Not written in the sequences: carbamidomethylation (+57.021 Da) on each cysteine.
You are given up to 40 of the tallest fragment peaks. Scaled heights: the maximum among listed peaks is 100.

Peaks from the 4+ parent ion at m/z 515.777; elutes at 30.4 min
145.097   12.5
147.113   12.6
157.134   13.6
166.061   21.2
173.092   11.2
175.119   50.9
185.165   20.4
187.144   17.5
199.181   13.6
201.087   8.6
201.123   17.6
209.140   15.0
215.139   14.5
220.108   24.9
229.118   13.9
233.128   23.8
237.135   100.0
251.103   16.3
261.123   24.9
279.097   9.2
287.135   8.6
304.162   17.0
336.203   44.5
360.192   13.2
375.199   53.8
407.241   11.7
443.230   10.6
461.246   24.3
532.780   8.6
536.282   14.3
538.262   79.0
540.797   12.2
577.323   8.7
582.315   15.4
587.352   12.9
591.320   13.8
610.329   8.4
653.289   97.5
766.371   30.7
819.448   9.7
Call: VHVAEGKPYVTILDYAER (0.99)
Mods: none
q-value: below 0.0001
Species: Aliivibrio salmonicida
Order taken from the database: V1-H2, G6-V10
Ions assigned:
145.097   12.5 (?)
147.113   12.6 (?)
157.134   13.6 (?)
166.061   21.2 (?)
173.092   11.2 (internal AE-CO)
175.119   50.9 (y(1))
185.165   20.4 (?)
187.144   17.5 (internal TI-CO)
199.181   13.6 (?)
201.087   8.6 (internal AE)
201.123   17.6 (internal VT)
209.140   15.0 (a(2))
215.139   14.5 (internal TI)
220.108   24.9 (?)
229.118   13.9 (internal LD)
233.128   23.8 (?)
237.135   100.0 (b(2))
251.103   16.3 (internal DY-CO)
261.123   24.9 (y(4)-NH3++)
279.097   9.2 (internal DY)
287.135   8.6 (y(2)-NH3)
304.162   17.0 (y(2))
336.203   44.5 (b(3))
360.192   13.2 (internal PYV)
375.199   53.8 (y(3))
407.241   11.7 (b(4))
443.230   10.6 (?)
461.246   24.3 (?)
532.780   8.6 (?)
536.282   14.3 (b(5))
538.262   79.0 (y(4))
540.797   12.2 (b(10)++)
577.323   8.7 (?)
582.315   15.4 (b(11)-H2O++)
587.352   12.9 (?)
591.320   13.8 (b(11)++)
610.329   8.4 (?)
653.289   97.5 (y(5))
766.371   30.7 (y(6))
819.448   9.7 (?)

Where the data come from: The sample derives from Aliivibrio salmonicida LFI1238. The study tests whether the fish pathogen Aliivibrio salmonicida LFI1238 can degrade and use chitin despite gene decay in its chitinolytic pathway. Proteomics was done on cultures grown on beta-chitin as the sole carbon source, split into supernatant, cell pellet and substrate-bound fractions, to detect the chitinase and lytic polysaccharide monooxygenases. Sample conditions: strain: LFI1238; medium: minimal medium with 1% beta-chitin as sole carbon source; time: mid-exponential phase. Enzyme: trypsin. Instrument: Q Exactive (fragmentation by HCD).